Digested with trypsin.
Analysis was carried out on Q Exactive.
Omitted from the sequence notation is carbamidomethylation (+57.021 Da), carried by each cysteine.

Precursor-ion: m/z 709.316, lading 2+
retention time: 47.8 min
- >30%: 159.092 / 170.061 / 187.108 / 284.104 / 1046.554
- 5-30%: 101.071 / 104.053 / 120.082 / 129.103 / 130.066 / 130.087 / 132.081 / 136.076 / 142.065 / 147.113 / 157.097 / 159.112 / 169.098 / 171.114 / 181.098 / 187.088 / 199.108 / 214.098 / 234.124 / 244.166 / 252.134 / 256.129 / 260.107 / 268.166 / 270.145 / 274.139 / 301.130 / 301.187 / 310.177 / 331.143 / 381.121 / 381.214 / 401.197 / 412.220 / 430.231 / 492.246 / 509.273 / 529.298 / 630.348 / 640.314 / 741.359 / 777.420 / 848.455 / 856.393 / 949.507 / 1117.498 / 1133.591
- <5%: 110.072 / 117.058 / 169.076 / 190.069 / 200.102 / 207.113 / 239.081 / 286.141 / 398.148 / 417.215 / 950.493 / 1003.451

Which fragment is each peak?
147.11 is y1 +K; 310.18 is y2 +Y; 381.21 is y3 +A; 509.27 is y4 +Q; 640.31 is y5 +M; 741.36 is y6 +T; 856.39 is y7 +D; 1003.45 is y8 +F; 1117.50 is y9 +N; 301.13 is b2 +WN; 129.10 is y1-H2O; 130.09 is y1-NH3; 492.25 is y4-NH3; 284.10 is b2-NH3; 398.15 is b3-NH3; 331.14 is int. MQA; 101.07 is immonium Q; 104.05 is immonium M; 120.08 is immonium F; 136.08 is immonium Y; 159.09 is immonium W

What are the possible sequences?
WNNFDTMQAYK
Confidence: firm, 99%
Likely also present: VSVSPTAFTVEGPK, 2+, precursor 709.88. Ions: 187.11 is b2; 244.17 is y2; 301.19 is y3; 430.23 is y4; 529.30 is y5; 630.35 is y6; 777.42 is y7; 848.46 is y8; 949.51 is y9; 1046.55 is y10; 1133.59 is y11